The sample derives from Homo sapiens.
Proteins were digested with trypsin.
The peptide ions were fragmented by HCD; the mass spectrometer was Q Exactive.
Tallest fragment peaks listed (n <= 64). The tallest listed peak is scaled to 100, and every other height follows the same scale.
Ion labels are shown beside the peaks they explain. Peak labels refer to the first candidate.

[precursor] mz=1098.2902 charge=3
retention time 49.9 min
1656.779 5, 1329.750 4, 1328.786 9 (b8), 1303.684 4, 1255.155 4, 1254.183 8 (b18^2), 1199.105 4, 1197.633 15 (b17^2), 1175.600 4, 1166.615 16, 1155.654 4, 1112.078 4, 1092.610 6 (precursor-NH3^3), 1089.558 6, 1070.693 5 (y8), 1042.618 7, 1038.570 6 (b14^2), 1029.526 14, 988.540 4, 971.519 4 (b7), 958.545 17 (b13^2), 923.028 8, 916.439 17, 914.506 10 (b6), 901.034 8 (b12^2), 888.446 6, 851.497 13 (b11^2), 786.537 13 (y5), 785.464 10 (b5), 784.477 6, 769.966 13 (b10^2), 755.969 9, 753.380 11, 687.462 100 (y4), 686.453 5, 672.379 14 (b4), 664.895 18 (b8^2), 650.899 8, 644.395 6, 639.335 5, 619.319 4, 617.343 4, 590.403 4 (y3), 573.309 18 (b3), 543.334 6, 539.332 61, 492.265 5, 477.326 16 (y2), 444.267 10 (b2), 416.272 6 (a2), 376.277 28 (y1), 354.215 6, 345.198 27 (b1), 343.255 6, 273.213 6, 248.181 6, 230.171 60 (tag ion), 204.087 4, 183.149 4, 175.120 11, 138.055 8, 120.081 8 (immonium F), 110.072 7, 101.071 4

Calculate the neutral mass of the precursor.
The calculation (m/z − 1.00728) × 3 returns 3291.849 Da.

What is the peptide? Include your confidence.
[+229.1629]-DVEVLEGK[+229.1629]PIYVDC[+57.0215]FGNLVPLTK[+229.1629], probability 99%

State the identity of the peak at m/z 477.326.
For m/z 477.326, the assignment is y2: the last 2 residues (TK), charge 1+.

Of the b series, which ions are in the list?
b1, b2, b3, b4, b5, b6, b7, b8, b10, b11, b12, b13, b14, b17 and b18.